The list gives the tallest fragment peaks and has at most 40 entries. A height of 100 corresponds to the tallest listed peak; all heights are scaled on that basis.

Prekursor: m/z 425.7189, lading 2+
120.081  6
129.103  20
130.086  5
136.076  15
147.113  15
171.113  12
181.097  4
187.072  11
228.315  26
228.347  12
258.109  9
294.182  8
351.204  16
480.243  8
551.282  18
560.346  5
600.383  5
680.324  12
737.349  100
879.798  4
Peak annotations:
  147.113 y1 +K
  294.182 y2 +F
  351.204 y3 +G
  480.243 y4 +E
  551.282 y5 +A
  680.324 y6 +E
  737.349 y7 +G
  171.113 b2 +IG
  129.103 y1-H2O
  130.086 y1-NH3
  187.072 internal GE
  258.109 internal GEA
  120.081 F immonium
Peptide candidates:
1. IGEAEGFK - firm, 99%
Theoretical neutral mass: 849.4232 Da
Error: +0.0 ppm
Intensity explained: 77%
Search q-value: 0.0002
Protein match: ABC transporter arginine-binding protein (artI_2, A0AAX2J1X4)

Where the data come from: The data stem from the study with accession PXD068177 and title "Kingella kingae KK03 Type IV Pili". Taxonomy: Kingella kingae PYKK081. Sample details: strain: KK03; genotype: wild type; material: purified type IV pili; medium: chocolate agar. Proteins were cut into peptides with trypsin. Mass spectrometer used: Orbitrap Exploris 480.